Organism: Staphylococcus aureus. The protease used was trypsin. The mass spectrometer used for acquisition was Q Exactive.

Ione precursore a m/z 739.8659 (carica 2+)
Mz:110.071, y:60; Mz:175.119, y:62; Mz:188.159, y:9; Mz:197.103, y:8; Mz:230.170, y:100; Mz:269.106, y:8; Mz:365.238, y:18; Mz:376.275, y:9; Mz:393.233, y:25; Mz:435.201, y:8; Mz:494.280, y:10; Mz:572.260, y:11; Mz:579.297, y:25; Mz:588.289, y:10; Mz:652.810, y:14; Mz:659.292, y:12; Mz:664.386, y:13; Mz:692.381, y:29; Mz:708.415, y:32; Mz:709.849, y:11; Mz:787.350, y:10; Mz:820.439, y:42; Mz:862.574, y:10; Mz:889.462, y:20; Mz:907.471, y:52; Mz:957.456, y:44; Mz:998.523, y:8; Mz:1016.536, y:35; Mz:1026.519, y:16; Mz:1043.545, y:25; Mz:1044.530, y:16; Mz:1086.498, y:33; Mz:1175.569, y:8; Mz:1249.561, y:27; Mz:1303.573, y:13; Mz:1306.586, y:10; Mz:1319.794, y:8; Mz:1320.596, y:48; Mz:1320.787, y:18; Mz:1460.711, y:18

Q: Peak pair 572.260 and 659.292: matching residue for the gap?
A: The match is serine (S): gap 87.032, residue mass 87.032.

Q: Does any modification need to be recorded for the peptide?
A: Yes, modified as follows: a TMT 6/10/11-plex tag on the N-terminus.

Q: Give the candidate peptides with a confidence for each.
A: (+229.16)-YEGIQSHMER, 0.99

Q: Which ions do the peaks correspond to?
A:
| m/z | ion |
|---|---|
| 175.119 | y1 |
| 435.201 | y3 |
| 572.260 | y4 |
| 659.292 | y5 |
| 787.350 | y6 |
| 957.456 | y8 |
| 1086.498 | y9 |
| 393.233 | b1 |
| 579.297 | b3 |
| 692.381 | b4 |
| 820.439 | b5 |
| 907.471 | b6 |
| 1044.530 | b7 |
| 1175.569 | b8 |
| 588.289 | b8++ |
| 652.810 | b9++ |
| 889.462 | b6-H2O |
| 1026.519 | b7-H2O |
| 365.238 | a1 |
| 494.280 | a2 |
| 664.386 | a4 |
| 1016.536 | a7 |
| 269.106 | HM internal |
| 110.071 | H immonium |
| 230.170 | cleaved tag |

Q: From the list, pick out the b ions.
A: b1, b3, b4, b5, b6, b7, b8 and b9.

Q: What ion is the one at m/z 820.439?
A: The annotation at m/z 820.439 is b5, which stands for the first 5 residues (YEGIQ), charge 1+.

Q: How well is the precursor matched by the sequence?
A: Theoretical m/z 739.8666; mass error -0.9 ppm.